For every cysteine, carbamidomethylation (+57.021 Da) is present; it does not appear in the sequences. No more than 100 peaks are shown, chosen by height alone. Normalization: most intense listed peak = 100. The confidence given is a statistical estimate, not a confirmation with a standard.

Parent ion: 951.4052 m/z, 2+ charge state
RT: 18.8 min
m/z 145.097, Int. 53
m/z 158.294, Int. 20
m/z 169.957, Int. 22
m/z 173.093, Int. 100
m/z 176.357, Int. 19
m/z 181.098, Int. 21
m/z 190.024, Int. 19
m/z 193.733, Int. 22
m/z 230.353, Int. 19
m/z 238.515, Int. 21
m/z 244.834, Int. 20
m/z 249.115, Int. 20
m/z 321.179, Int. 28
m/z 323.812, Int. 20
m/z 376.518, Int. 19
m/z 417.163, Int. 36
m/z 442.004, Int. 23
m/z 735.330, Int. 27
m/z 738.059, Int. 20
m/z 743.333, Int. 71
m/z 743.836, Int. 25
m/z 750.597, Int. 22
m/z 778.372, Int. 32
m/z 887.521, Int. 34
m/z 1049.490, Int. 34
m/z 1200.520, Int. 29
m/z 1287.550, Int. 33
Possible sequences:
#1 TAEDPTSSSTM(ox)SNNAASSK, probability 90%
Precursor mass error: +0.1 ppm; Share of listed intensity explained: 55%; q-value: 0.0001; From protein: RNA-binding protein 47 (RBM47, A0A671X9A6); Protein positions: 2-20; Protein's organism: Sparus aurata
Peak identities: 145.097 (a2), 173.093 (b2), 321.179 (y3), 417.163 (b4), 743.333 (y15²⁺), 743.836 (y15²⁺ M+1), 778.372 (y8), 1049.490 (y11-CH4SO), 1200.520 (y12), 1287.550 (y13)

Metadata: Origin (species): Sparus aurata. Conditions of this sample: material: skin mucus; treatment: hypoxia. Digest: trypsin. Measured on Q Exactive.